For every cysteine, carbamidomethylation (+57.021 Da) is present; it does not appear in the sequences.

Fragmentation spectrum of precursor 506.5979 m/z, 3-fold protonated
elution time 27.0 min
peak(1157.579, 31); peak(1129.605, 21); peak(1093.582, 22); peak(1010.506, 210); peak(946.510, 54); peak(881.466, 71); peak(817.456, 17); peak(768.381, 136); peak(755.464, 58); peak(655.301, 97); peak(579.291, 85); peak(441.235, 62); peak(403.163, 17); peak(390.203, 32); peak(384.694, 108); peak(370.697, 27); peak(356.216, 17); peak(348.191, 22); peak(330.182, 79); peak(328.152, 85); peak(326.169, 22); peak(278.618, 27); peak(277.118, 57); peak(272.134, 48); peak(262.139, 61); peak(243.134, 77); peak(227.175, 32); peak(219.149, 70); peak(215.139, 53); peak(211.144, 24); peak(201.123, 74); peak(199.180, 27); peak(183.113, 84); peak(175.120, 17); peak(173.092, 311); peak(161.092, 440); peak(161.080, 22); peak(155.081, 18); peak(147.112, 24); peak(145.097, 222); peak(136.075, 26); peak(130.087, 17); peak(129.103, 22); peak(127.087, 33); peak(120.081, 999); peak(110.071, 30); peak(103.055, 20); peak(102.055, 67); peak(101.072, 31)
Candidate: RDHM(+15.99)VLLEFVTAA (95%)
Mods: oxidation on M4
Formula: C67H108N18O20S
Error: +0.7 ppm
Explained intensity: 89%
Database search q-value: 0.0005
Organism: Aequorea victoria
Termini: one end was not made by the enzyme
Stretches of unproven order: R1-D2, H3-M4
Peaks accounted for:
peak(1157.579, 31) (b9); peak(1129.605, 21) (unknown); peak(1093.582, 22) (b9-CH4SO); peak(1010.506, 210) (b8); peak(946.510, 54) (b8-CH4SO); peak(881.466, 71) (b7); peak(817.456, 17) (unknown); peak(768.381, 136) (b6); peak(755.464, 58) (unknown); peak(655.301, 97) (b5); peak(579.291, 85) (b9++); peak(441.235, 62) (b7++); peak(403.163, 17) (unknown); peak(390.203, 32) (internal LEF); peak(384.694, 108) (b6++); peak(370.697, 27) (unknown); peak(356.216, 17) (internal LLE); peak(348.191, 22) (internal FVT); peak(330.182, 79) (internal FVT-H2O); peak(328.152, 85) (b5++); peak(326.169, 22) (unknown); peak(278.618, 27) (b4++); peak(277.118, 57) (internal EF); peak(272.134, 48) (b2); peak(262.139, 61) (y3); peak(243.134, 77) (internal LE); peak(227.175, 32) (internal LL); peak(219.149, 70) (unknown); peak(215.139, 53) (internal LE-CO); peak(211.144, 24) (unknown); peak(201.123, 74) (internal VT); peak(199.180, 27) (internal LL-CO); peak(183.113, 84) (internal VT-H2O); peak(175.120, 17) (unknown); peak(173.092, 311) (internal TA); peak(161.092, 440) (y2); peak(161.080, 22) (unknown); peak(155.081, 18) (internal TA-H2O); peak(147.112, 24) (unknown); peak(145.097, 222) (internal TA-CO); peak(136.075, 26) (unknown); peak(130.087, 17) (unknown); peak(129.103, 22) (unknown); peak(127.087, 33) (unknown); peak(120.081, 999) (Imm-F); peak(110.071, 30) (Imm-H); peak(103.055, 20) (unknown); peak(102.055, 67) (Imm-E); peak(101.072, 31) (unknown)

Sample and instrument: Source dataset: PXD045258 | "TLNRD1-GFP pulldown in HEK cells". Organism(s): Homo sapiens. Recorded for this sample: strain: HEK293T; material: cell lysate; genotype: transient expression of GFP-TLNRD1; treatment: GFP-TLNRD1 bait; medium: DMEM with 10% fetal bovine serum; extract: GFP-Trap pulldown. The peptides result from digestion with trypsin. Instrument: Orbitrap Fusion Lumos, HCD.